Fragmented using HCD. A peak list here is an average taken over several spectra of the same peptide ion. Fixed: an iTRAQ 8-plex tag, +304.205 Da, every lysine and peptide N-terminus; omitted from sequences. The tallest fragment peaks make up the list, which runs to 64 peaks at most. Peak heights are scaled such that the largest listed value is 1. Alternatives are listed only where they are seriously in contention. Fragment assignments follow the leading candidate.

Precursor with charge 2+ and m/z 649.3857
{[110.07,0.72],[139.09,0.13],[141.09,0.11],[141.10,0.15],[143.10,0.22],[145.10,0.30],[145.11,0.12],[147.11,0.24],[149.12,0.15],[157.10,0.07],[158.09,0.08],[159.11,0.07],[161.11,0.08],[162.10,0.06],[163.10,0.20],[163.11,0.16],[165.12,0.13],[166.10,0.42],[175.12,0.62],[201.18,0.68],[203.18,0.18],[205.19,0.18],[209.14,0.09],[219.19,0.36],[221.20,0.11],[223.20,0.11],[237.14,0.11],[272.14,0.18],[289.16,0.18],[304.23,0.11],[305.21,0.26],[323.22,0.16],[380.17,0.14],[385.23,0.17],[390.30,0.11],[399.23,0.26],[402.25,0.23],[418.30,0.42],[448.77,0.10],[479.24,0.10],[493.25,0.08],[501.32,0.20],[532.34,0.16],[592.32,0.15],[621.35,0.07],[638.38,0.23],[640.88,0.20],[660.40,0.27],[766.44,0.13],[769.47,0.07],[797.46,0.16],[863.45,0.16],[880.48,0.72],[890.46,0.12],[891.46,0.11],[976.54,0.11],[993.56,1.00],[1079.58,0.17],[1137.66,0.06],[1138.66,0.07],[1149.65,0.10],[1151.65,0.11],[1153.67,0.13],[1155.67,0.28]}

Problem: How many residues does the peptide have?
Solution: It has 8 residues.

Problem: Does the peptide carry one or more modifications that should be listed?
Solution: Negative.

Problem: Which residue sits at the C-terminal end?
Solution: R = arginine.

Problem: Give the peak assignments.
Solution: 175.12 = y1, 289.16 = y2, 402.25 = y3, 501.32 = y4, 638.38 = y5, 766.44 = y6, 880.48 = y7, 418.30 = b1, 532.34 = b2, 660.40 = b3, 797.46 = b4, 399.23 = b4^2, 448.77 = b5^2, 158.09 = y1-17, 272.14 = y2-17, 621.35 = y5-17, 863.45 = y7-17, 390.30 = a1, 769.47 = a4, 640.88 = prec-17^2, 209.14 = HV-28 internal, 237.14 = HV internal, 380.17 = NQH internal, 479.24 = NQHV internal, 110.07 = immonium H, 305.21 = cleaved tag

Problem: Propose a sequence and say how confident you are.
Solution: INQHVINR
Estimated confidence: secure
Runners-up: none found

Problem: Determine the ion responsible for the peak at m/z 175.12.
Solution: m/z 175.12 is y1: the last residue (R), charge 1+.

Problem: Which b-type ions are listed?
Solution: b1, b2, b3, b4 and b5.